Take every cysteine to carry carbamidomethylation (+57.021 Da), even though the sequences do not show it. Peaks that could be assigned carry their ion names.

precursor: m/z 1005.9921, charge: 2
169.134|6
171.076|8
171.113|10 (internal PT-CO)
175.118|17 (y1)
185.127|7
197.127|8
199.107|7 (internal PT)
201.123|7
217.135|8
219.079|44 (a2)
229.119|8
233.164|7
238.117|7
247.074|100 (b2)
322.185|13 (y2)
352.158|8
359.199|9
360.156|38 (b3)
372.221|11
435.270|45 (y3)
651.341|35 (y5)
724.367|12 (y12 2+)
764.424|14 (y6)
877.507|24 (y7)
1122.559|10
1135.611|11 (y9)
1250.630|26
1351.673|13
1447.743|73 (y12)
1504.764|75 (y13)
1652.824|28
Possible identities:
* DMLFGPTNEELITDIFR (99%)
Modifications: none | Elemental formula: C90H139N21O29S | Error: -3.6 ppm | Explained intensity: 75% | Backbone bonds with an ion: 11 of 16 | Protein's organism: Ruegeria pomeroyi | Residues the ladder does not order: D1-M2, P6-N8, T13-D14

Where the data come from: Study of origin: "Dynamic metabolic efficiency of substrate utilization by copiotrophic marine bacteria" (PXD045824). Organisms in this study: Alteromonas macleodii and Ruegeria pomeroyi DSS-3. Experimental condition: strain: DSS-3; material: cells; medium: acetate. The enzyme used for digestion was trypsin. Recorded on Orbitrap Fusion.